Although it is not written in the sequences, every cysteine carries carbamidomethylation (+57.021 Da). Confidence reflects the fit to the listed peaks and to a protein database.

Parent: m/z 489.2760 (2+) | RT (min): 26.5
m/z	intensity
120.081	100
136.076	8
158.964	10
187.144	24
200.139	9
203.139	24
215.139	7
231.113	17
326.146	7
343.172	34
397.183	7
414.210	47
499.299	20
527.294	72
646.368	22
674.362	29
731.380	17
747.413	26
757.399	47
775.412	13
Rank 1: RADAIFTLA (99%)
Formula: C44H72N12O13
Theoretical neutral mass: 976.5342 Da
Precursor error: +3.3 ppm
Share of listed intensity explained: 89%
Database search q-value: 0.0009
Order not fixed by the main ion series: R1-D3, L8-A9
Peak identities: 120.08 Imm-F, 527.29 b_5, 414.21 b_4, 757.40 b_7-H2O, 343.17 b_3, 674.36 b_6, 747.41 a_7, 187.14 internal TL-CO, 203.14 y_2, 646.37 a_6, 499.30 a_5, 775.41 b_7, 326.15 b_3-NH3, 397.18 b_4-NH3, 215.14 internal TL

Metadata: Digested with trypsin. Measurements were performed with Q Exactive as the instrument.